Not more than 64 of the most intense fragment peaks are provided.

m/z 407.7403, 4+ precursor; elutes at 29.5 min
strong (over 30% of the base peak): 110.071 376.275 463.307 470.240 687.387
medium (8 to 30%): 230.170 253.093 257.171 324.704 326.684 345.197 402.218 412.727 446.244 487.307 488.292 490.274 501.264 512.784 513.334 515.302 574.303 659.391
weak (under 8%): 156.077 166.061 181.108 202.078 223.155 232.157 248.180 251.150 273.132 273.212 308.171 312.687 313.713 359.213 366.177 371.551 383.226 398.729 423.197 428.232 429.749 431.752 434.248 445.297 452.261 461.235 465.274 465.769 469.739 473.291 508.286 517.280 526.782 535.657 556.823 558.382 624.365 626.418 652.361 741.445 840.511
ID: [+229.1629]-ESAGIHDILSK[+229.1629] (firm, 99%)
Molecular formula: C66[13C]8H124N16[15N]2O22; Monoisotopic mass: 1626.9347 Da; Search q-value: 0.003; Neutral mass: 1626.932 Da; Cleavage: one end was not made by the enzyme
Ions assigned:
* 376.275 = y1
* 463.307 = y2
* 232.157 = y2 2+
* 359.213 = b1
* 446.244 = b2
* 517.280 = b3
* 574.303 = b4
* 687.387 = b5
* 412.727 = b6 2+
* 470.240 = b7 2+
* 526.782 = b8 2+
* 445.297 = y2-H2O
* 223.155 = y2-H2O 2+
* 558.382 = y3-H2O
* 428.232 = b2-H2O
* 461.235 = b7-H2O 2+
* 659.391 = a5
* 251.150 = int. IH
* 253.093 = int. HD
* 308.171 = int. GIH
* 366.177 = int. IHD
* 423.197 = int. GIHD
* 110.071 = Imm-H
* 230.170 = intact tag

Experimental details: Source species: Chryseobacterium sp. P567. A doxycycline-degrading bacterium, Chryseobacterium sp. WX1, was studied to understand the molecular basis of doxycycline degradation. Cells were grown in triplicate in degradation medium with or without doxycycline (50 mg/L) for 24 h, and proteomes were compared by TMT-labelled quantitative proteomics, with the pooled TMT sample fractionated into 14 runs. Conditions of this sample: strain: WX1; material: cells; time: 24 h; medium: doxycycline degradation medium. The protease here was trypsin. Which instrument and fragmentation? Orbitrap Exploris 480 and HCD.